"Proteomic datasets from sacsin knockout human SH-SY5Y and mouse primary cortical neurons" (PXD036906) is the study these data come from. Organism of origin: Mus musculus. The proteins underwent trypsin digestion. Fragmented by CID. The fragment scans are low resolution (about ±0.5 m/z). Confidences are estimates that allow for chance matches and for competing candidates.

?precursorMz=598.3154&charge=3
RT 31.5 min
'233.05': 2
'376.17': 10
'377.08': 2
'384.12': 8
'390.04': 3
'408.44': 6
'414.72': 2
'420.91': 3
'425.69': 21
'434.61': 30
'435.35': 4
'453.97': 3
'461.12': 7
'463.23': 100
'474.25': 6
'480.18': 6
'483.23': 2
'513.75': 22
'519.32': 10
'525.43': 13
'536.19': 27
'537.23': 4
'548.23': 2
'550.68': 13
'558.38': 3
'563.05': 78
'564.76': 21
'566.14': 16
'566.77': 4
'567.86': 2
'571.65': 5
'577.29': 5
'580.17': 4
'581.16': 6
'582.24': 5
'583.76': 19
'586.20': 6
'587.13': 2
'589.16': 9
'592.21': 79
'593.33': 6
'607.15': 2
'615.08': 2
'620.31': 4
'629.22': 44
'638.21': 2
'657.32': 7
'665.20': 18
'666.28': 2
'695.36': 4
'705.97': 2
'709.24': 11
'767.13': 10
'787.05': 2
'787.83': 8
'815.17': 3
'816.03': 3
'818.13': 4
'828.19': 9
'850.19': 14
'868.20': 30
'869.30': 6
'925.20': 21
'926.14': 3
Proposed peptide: [TMT6plex]-IHTGETPYEC[Carbamidomethyl]K[TMT6plex] [99%]
Mods: a TMT 6/10/11-plex tag on the N-terminus, carbamidomethylation on C10 and a TMT 6/10/11-plex tag on K11
Calculated monoisotopic mass: 1791.9231 Da
Error: +0.7 ppm
Cleavages seen: 9 of 10
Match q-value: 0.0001
Source protein: MKIAA3006 protein (Zfp871, Q80T67)
Precursor neutral mass: 1791.924 Da
Residues the ladder does not order: I1-H2
Peak annotations: 463.23 -> y5++ | 592.21 -> parent-H2O+++ | 563.05 -> b3-H2O | 629.22 -> b9++ | 868.20 -> b6 | 434.61 -> b6++ | 536.19 -> y2 | 513.75 -> y6++ | 925.20 -> y5 | 425.69 -> b6-H2O++ | 564.76 -> b8++ | 665.20 -> y3 | 850.19 -> b6-H2O | 709.24 -> b10++ | 376.17 -> y1 | 767.13 -> b5 | 828.19 -> y4 | 384.12 -> b5++ | 657.32 -> y9++ | 480.18 -> b2 | 581.16 -> b3 | 869.30 -> b6 M+1 | 537.23 -> y2 M+1 | 926.14 -> y5 M+1 | 377.08 -> y1 M+1 | 483.23 -> b7++ | 638.21 -> b4 | 666.28 -> y3 M+1